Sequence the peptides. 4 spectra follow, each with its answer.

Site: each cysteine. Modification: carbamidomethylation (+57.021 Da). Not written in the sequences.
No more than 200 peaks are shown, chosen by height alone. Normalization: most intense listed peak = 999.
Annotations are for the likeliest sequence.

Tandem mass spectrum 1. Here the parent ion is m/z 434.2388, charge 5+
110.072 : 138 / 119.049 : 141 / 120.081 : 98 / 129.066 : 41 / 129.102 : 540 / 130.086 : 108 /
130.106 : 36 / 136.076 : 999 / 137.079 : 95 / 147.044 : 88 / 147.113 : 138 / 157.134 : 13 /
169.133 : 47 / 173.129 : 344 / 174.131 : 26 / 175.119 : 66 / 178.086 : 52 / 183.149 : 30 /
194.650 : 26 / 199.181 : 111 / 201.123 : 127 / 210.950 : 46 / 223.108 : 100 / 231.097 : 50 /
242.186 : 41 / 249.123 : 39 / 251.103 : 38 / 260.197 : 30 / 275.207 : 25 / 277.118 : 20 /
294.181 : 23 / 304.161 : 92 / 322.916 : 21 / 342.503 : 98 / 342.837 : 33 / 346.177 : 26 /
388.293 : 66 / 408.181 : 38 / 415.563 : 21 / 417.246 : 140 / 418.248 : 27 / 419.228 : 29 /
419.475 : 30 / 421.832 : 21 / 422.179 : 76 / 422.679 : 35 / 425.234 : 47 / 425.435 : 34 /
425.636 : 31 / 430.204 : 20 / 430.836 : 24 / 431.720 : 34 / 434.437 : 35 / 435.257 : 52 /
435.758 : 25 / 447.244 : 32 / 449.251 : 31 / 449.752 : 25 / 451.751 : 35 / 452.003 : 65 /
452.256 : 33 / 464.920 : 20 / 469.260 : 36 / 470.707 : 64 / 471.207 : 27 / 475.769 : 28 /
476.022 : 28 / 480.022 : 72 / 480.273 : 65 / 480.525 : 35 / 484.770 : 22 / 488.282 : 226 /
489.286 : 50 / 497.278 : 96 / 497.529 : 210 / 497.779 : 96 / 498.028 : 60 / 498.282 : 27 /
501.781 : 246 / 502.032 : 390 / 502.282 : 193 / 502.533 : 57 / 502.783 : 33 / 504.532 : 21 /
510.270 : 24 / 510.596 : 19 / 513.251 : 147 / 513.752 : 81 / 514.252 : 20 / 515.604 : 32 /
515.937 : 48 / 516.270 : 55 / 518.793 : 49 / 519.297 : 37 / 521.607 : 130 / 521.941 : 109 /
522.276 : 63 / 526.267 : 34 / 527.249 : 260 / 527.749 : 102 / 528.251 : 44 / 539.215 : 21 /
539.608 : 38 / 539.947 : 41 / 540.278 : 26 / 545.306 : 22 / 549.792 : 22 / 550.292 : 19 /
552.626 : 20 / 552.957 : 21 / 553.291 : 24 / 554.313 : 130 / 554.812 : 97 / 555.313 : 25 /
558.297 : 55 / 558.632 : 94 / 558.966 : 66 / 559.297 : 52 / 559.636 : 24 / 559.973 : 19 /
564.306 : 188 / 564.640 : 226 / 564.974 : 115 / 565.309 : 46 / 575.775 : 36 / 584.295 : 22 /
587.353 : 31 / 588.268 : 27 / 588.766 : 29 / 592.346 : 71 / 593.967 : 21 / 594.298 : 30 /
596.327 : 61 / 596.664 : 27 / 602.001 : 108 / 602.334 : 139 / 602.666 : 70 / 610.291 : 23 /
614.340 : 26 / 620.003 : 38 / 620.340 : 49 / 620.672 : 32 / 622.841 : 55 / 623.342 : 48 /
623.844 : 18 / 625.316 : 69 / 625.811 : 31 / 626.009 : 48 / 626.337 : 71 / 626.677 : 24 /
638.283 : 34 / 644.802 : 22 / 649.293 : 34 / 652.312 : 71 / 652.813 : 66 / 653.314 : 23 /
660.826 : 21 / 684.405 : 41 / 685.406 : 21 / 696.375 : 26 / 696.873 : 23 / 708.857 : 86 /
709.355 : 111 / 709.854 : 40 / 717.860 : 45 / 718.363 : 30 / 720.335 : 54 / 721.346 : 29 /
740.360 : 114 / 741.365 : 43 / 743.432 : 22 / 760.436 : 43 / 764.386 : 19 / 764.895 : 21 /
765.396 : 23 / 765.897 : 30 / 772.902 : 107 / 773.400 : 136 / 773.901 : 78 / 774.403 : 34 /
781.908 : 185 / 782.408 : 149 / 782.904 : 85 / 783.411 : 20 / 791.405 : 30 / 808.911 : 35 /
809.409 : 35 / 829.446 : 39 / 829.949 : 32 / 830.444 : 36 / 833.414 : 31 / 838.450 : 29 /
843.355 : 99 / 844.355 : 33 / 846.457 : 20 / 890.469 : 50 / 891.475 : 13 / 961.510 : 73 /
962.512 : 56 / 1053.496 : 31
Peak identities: immonium Y = 136.08, y1-H2O = 129.10, y14(3+) M+1 = 564.64, y14(3+) = 564.31, y13(2+) = 781.91, y13(2+) M+1 = 782.41, y15(3+) M+1 = 602.33, immonium H = 110.07, y1 = 147.11, y13-NH3(2+) = 773.40, y13(3+) = 521.61, y9(2+) = 554.31, y14(3+) M+2 = 564.97, y13(3+) M+1 = 521.94, y15(3+) = 602.00, y1-NH3 = 130.09, y13-H2O(2+) = 772.90, a2 = 223.11, immonium F = 120.08, y9(2+) M+1 = 554.81, immonium Y M+1 = 137.08, y13(2+) M+2 = 782.90, y13-NH3(2+) M+1 = 773.90, y15(3+) M+2 = 602.67, y3 = 388.29, y13(3+) M+2 = 522.28, y10(2+) = 622.84, y8(2+) = 518.79, y10(2+) M+1 = 623.34, y14(3+) M+3 = 565.31, b2 = 251.10, y8(2+) M+1 = 519.30, y7(2+) = 469.26, y1-H2O M+1 = 130.11, y13-NH3(2+) M+2 = 774.40, b5-H2O = 587.35, b15(3+) M+1 = 594.30, y11(2+) = 696.38, y3(2+) = 194.65, b3-H2O = 346.18, y2 = 275.21, y9(2+) M+2 = 555.31, prec-NH3(5+) = 430.84, y11(2+) M+1 = 696.87, b5-H2O(2+) = 294.18, y9-H2O(2+) = 545.31, b15(3+) = 593.97, y10(3+) = 415.56, y13(2+) M+3 = 783.41, y10(2+) M+2 = 623.84
Putative peptide: YSLIKGNFHAVYRDDLKK [99%]
Species: Homo sapiens
Order taken from the database: Y1-S2, G6-N7, Y12-D15

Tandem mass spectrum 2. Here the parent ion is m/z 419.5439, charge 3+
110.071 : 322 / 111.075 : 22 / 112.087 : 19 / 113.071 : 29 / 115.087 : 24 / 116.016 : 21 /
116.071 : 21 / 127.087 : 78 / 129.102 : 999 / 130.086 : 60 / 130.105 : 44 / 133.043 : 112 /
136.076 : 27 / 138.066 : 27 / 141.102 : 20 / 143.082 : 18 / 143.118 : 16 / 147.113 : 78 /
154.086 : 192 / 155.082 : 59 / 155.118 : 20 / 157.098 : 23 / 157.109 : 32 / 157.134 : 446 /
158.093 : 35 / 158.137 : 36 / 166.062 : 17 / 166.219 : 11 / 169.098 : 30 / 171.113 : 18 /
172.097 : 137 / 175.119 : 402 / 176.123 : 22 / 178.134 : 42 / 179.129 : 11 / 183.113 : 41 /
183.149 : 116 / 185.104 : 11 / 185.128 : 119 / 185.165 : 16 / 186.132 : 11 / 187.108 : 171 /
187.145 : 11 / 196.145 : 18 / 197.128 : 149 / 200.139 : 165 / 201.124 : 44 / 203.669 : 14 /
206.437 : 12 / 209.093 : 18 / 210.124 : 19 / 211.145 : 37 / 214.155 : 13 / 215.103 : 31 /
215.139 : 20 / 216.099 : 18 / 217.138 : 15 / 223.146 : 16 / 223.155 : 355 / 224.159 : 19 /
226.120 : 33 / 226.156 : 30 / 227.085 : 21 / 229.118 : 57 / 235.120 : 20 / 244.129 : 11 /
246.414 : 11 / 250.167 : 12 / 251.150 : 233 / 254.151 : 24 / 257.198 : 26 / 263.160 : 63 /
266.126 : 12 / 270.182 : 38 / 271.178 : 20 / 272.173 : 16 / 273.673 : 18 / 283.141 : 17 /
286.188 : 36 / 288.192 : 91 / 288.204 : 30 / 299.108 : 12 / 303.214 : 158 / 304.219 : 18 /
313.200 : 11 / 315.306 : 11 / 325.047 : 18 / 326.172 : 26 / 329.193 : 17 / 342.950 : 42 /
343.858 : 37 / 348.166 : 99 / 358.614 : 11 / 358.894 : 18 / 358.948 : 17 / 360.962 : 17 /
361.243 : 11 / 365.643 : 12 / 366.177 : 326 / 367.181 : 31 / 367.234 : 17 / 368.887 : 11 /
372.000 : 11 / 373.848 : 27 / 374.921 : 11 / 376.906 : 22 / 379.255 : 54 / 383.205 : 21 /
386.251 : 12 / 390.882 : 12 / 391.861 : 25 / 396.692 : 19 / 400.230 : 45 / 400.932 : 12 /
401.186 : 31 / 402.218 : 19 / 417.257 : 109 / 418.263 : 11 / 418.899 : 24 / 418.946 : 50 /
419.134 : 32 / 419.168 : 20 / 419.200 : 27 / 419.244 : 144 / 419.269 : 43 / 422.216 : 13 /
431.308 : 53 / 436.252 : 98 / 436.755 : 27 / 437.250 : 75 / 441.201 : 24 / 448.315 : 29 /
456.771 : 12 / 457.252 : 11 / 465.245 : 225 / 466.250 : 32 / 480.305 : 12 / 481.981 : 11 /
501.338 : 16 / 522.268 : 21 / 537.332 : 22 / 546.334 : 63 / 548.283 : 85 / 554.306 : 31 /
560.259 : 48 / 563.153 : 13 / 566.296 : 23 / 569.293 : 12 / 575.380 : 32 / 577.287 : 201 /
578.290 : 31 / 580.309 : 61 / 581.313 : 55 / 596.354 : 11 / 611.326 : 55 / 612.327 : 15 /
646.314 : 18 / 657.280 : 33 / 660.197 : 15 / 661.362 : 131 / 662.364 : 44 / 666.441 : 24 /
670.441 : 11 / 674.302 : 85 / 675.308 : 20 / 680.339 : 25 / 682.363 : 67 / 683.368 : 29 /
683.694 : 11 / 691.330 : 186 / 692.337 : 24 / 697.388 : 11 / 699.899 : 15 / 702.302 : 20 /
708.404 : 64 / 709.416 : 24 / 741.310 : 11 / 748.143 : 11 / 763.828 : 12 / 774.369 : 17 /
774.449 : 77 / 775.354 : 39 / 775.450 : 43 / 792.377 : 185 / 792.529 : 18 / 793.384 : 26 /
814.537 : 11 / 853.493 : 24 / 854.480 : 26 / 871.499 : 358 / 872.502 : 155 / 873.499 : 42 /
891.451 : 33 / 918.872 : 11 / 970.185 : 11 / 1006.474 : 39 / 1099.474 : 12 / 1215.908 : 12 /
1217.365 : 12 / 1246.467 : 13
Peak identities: y1 = 175.12, a2 = 223.16, b3 = 366.18, immonium H = 110.07, b2 = 251.15, b4 = 465.25, y4 = 577.29, y5 = 691.33, y6 = 792.38, y2 = 303.21, immonium C(cam) = 133.04, y3 = 417.26, b3-H2O = 348.17, y5-NH3 = 674.30, b5-H2O = 548.28, a4 = 437.25, y4-NH3 = 560.26, y3-NH3 = 400.23, y6-NH3 = 775.35, y8 = 1006.47, y2-NH3 = 286.19, y1-NH3 = 158.09, y7 = 891.45, b4 M+1 = 466.25, y1-H2O = 157.11, b3 M+1 = 367.18, y4 M+1 = 578.29, y6 M+1 = 793.38, b6 = 680.34, y5 M+1 = 692.34, b5 = 566.30, immonium H M+1 = 111.08, y1 M+1 = 176.12, y5-NH3 M+1 = 675.31, a2 M+1 = 224.16, y6(2+) = 396.69, immonium R-NH3 = 112.09, y2 M+1 = 304.22, y6-H2O = 774.37, y3 M+1 = 418.26
Putative peptide: HIDVTNCNKR [99%]
Species: Homo sapiens
Order taken from the database: H1-I2

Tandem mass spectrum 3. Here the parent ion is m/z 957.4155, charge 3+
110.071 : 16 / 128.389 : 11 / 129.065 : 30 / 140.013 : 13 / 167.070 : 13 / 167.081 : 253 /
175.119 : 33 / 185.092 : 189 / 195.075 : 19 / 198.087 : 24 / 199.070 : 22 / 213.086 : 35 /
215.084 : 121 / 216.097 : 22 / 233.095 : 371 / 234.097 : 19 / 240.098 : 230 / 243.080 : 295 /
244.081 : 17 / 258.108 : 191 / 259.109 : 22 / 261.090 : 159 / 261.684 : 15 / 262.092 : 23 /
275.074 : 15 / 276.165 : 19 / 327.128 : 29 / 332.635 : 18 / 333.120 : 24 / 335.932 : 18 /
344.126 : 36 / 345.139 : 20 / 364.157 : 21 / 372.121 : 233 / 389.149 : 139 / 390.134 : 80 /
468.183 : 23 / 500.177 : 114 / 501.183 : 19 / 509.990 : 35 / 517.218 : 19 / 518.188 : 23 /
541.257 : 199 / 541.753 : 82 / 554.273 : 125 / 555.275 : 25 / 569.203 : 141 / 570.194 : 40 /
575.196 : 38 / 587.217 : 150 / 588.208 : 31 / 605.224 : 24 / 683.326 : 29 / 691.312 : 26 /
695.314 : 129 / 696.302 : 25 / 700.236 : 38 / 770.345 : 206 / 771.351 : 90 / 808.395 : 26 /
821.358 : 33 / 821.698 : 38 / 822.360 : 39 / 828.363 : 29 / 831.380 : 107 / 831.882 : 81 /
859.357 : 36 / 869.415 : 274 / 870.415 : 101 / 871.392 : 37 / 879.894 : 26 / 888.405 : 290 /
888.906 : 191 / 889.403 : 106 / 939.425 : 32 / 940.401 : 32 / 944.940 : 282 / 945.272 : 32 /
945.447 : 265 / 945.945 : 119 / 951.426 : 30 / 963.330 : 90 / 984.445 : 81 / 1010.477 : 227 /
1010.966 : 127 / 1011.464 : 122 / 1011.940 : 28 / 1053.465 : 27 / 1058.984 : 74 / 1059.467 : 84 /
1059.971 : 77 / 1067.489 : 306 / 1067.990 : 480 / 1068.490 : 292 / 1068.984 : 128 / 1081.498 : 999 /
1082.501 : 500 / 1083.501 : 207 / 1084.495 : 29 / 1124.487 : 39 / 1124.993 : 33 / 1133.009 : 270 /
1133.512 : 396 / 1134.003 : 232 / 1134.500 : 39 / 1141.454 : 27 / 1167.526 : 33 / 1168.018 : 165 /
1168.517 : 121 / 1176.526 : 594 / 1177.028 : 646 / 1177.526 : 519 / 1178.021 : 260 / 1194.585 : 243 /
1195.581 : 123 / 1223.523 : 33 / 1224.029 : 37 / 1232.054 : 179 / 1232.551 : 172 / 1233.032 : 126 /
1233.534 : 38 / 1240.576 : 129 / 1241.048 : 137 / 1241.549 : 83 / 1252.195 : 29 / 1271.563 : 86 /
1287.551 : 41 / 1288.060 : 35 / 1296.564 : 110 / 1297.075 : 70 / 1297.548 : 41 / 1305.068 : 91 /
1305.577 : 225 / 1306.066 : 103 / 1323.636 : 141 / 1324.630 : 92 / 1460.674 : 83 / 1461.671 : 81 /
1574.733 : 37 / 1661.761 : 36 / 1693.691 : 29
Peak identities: y9 = 1081.50, y20(2+) M+1 = 1177.03, y20(2+) = 1176.53, y20(2+) M+2 = 1177.53, y9 M+1 = 1082.50, y18(2+) M+1 = 1067.99, y19(2+) M+1 = 1133.51, a2 = 233.10, y18(2+) = 1067.49, b2-H2O = 243.08, y18(2+) M+2 = 1068.49, y15(2+) = 888.41, y16(2+) = 944.94, y7 = 869.42, y19(2+) = 1133.01, y16(2+) M+1 = 945.45, y20(2+) M+3 = 1178.02, y10 = 1194.59, b3-H2O = 372.12, int(EQ-H2O) = 240.10, y17(2+) = 1010.48, y22(2+) M+1 = 1305.58, y9 M+2 = 1083.50, y6 = 770.35, y9(2+) = 541.26, y15(2+) M+1 = 888.91, int(EQ) = 258.11, int(PD-CO) = 185.09, y21-NH3(2+) = 1232.05, y21-NH3(2+) M+1 = 1232.55, y20-NH3(2+) = 1168.02, b2 = 261.09, b5-H2O = 587.22, y11 = 1323.64, int(MEQ) = 389.15, y21(2+) = 1240.58, y18(2+) M+3 = 1068.98, y4 = 554.27, y10 M+1 = 1195.58, y20-NH3(2+) M+1 = 1168.52, y16(2+) M+2 = 945.95, b4-H2O = 500.18, y22-NH3(2+) = 1296.56, y14(2+) = 831.38, y15(2+) M+2 = 889.40, y7 M+1 = 870.42, y11 M+1 = 1324.63, y22(2+) = 1305.07, b8-H2O = 963.33, y6 M+1 = 771.35, y12 = 1460.67, y14(2+) M+1 = 831.88, y12 M+1 = 1461.67, y8 = 984.45, b3 = 390.13, y18-NH3(2+) = 1058.98, y22-NH3(2+) M+1 = 1297.08, b22(2+) = 1297.55, y19-NH3(2+) = 1124.49, b21-NH3(2+) M+1 = 1224.03, y13 = 1574.73, y14 = 1661.76, int(PD) = 213.09, b21-NH3(2+) = 1223.52, y20-H2O(2+) = 1167.53, y1 = 175.12, y19-NH3(2+) M+1 = 1124.99, b5-NH3 = 588.21, int(EQS-H2O) = 327.13, y5 = 683.33, y9 M+3 = 1084.50, y15-NH3(2+) = 879.89, y4 M+1 = 555.28, b5 = 605.22, int(QS-H2O) = 198.09, int(SNHE) = 468.18, b4 = 518.19, b2 M+1 = 262.09, int(QS) = 216.10, int(EQ) M+1 = 259.11, int(EQS) = 345.14, b4-H2O M+1 = 501.18, a2 M+1 = 234.10, y2 = 276.17, b2-H2O M+1 = 244.08, immonium H = 110.07
Putative peptide: EMEQSMNMLNSNHELPDVSEFMTR at M+1 [90%]
Species: Homo sapiens
Order taken from the database: E1-M2, F21-M22

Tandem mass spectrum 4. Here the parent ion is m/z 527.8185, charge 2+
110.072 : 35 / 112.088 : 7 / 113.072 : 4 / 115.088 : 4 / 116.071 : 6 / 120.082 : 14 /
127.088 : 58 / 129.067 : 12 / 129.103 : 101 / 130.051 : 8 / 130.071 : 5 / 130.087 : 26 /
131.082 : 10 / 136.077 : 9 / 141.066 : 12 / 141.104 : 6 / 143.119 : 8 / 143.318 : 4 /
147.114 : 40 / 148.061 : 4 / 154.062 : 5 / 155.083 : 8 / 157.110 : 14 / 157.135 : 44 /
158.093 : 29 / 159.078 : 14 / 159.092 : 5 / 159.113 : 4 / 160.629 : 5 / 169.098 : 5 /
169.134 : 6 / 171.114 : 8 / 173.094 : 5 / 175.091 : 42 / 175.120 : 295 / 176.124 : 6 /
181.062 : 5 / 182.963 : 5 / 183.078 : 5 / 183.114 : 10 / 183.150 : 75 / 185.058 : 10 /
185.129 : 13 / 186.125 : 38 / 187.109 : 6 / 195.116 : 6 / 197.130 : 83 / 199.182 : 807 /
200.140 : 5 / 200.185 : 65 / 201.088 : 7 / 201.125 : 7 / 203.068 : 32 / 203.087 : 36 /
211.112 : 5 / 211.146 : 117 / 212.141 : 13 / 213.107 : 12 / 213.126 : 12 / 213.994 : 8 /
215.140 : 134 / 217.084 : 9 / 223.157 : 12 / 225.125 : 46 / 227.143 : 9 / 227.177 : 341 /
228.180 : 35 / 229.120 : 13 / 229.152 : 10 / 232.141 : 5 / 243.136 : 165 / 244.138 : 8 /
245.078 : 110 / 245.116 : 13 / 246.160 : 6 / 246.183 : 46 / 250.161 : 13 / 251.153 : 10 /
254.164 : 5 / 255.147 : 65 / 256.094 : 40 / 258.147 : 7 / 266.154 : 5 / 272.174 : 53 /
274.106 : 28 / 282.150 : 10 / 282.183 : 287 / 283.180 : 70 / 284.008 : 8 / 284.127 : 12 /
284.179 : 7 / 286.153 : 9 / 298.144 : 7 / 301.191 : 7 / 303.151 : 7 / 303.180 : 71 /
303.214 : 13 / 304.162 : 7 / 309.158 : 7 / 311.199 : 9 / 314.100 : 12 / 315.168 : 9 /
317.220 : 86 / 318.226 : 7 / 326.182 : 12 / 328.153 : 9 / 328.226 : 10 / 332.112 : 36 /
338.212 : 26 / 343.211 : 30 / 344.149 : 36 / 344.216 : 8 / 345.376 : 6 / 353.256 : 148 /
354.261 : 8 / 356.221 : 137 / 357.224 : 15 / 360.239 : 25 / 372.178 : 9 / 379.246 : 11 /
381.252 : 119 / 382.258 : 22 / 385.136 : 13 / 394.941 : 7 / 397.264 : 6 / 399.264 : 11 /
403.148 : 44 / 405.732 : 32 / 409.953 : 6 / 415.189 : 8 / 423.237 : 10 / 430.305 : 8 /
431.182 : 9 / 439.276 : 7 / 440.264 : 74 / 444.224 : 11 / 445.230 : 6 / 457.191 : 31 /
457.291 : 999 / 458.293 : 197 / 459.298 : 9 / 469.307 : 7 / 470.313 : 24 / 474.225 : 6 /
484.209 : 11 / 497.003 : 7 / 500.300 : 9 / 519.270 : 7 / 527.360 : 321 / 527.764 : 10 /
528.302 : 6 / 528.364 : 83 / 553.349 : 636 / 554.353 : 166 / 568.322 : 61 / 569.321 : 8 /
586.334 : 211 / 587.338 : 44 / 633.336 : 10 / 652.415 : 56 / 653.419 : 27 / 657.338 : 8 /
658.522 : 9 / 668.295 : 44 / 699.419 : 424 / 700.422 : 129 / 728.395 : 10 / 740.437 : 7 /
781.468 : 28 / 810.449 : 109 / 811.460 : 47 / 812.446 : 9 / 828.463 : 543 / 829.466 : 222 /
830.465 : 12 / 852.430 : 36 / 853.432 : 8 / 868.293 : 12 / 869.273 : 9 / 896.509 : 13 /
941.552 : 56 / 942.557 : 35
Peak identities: y4 = 457.29, a2 = 199.18, y7 = 828.46, y6 = 699.42, b2 = 227.18, y1 = 175.12, y7 M+1 = 829.47, y5 = 586.33, y4 M+1 = 458.29, int(LE) = 243.14, b3 = 356.22, int(LE-CO) = 215.14, y6 M+1 = 700.42, y7-H2O = 810.45, y4-NH3 = 440.26, int(PGK) = 283.18, a2 M+1 = 200.19, y5-H2O = 568.32, int(PG-CO) = 127.09, y8 = 941.55, int(LE-H2O) = 225.13, y5 M+1 = 587.34, int(GK) = 186.13, b2 M+1 = 228.18, y8 M+1 = 942.56, y7-H2O(2+) = 405.73, y3-NH3 = 343.21, y1-NH3 = 158.09, b3-H2O = 338.21, y3 = 360.24, b3 M+1 = 357.22, y1-H2O = 157.11, y2 = 303.21, int(EPG) = 284.13, y7 M+2 = 830.47, a3 = 328.23, y4(2+) = 229.15, y4 M+2 = 459.30, int(EIE) = 372.18, int(LE) M+1 = 244.14, int(PG) = 155.08, y3-NH3 M+1 = 344.22, y5-H2O M+1 = 569.32, b4 = 469.31, immonium R-NH3 = 112.09, y1 M+1 = 176.12
Putative peptide: LLEIEPGKR [99%]
Species: Homo sapiens
Order taken from the database: none

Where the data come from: Species sampled: Homo sapiens. Digested with trypsin. Method used for fragmentation: HCD.